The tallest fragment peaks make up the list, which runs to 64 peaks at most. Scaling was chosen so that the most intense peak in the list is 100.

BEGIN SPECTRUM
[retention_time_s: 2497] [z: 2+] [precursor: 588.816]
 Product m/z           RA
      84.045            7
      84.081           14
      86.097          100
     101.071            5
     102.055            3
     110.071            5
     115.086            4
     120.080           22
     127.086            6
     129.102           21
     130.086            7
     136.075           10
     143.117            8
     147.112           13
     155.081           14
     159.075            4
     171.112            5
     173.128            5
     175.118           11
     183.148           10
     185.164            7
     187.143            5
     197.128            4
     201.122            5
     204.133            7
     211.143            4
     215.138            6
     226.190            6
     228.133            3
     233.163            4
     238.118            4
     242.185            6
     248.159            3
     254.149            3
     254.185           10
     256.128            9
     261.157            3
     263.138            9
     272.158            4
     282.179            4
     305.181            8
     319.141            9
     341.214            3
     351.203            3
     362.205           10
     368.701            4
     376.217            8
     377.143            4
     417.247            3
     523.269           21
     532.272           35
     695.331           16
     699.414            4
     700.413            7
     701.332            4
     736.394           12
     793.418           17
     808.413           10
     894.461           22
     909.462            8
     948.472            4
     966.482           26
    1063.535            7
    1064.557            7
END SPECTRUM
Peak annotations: 86.097 -> L/I immonium | 532.272 -> y10++ | 966.482 -> y9 | 120.080 -> F immonium | 129.102 -> y1-H2O | 523.269 -> y10-H2O++ | 695.331 -> y6 | 84.081 -> K-NH3 immonium | 155.081 -> int(PG) | 147.112 -> y1 | 808.413 -> y7 | 183.148 -> a2 | 256.128 -> int(PGT) | 305.181 -> y3 | 909.462 -> y8 | 376.217 -> y4 | 130.086 -> y1-NH3 | 1063.535 -> y10 | 215.138 -> int(TI) | 127.086 -> int(PG-CO) | 187.143 -> int(TI-CO) | 211.143 -> b2 | 948.472 -> y9-H2O | 197.128 -> int(TI-H2O) | 238.118 -> int(PGT-H2O) | 272.158 -> int(GTI) | 159.075 -> int(GT) | 351.203 -> b4-H2O | 254.149 -> int(GTI-H2O) | 248.159 -> y2
Sequences that fit:
1. LPGTID[Carbamidomethyl]FAGTK (likely)

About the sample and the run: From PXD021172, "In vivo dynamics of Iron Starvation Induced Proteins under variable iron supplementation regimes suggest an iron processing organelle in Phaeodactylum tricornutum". The sample is from Phaeodactylum tricornutum. Experimental condition: material: cells. Protease used: trypsin. The spectra were recorded on Q Exactive Plus.